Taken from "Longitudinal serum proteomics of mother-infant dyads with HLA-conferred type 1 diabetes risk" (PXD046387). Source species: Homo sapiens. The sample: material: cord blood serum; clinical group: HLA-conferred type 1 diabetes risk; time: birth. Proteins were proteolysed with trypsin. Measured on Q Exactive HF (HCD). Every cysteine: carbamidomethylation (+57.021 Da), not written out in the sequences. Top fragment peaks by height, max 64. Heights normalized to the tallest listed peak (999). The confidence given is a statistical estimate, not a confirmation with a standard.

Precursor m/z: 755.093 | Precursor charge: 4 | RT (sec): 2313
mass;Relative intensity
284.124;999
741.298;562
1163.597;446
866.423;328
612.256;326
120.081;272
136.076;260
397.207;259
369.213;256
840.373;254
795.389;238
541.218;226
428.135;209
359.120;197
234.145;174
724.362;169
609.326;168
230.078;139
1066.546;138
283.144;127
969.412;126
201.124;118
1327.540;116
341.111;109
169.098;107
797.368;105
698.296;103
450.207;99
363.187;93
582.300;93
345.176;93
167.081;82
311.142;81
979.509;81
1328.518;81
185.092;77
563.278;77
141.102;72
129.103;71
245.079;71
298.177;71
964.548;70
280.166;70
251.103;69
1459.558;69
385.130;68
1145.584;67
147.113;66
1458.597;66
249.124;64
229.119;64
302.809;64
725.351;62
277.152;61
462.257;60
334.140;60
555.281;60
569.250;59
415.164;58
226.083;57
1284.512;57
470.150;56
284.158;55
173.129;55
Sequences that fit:
#1 [Carbamyl]-SHCIAEVENDEMPADLPSLAADFVESK | 90%
Modifications: carbamylation on the N-terminus
Calculated mass: 3016.3430 Da
Cleavages seen: 16 of 26
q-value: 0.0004
Order not shown by the fragments: S1-C3, N9-L16, A21-D22
Explained peaks:
  120.081 imm F
  129.103 y1-H2O+
  141.102 int. PA-CO
  147.113 y1+
  167.081 int. PS-H2O
  169.098 int. PA
  173.129 int. SL-CO
  185.092 int. PS
  201.124 int. SL
  229.119 int. EV
  230.078 int. ND
  234.145 y2+
  245.079 int. DE
  280.166 int. LPS-H2O
  284.124 int. PAD
  298.177 int. LPS
  334.140 int. ADF
  341.111 int. END-H2O
  345.176 y3-H2O+
  359.120 int. END
  363.187 y3+
  369.213 int. PSLA
  397.207 int. PADL
  415.164 int. MPAD
  428.135 b3+
  462.257 y4+
  541.218 b4+
  555.281 int. PSLAAD
  582.300 y11++
  609.326 y5+
  612.256 b5+
  741.298 b6+
  795.389 y7+
  840.373 b7+
  866.423 y8+
  969.412 b8+
  979.509 y9+
  1066.546 y10+
  1145.584 y11-H2O+
  1163.597 y11+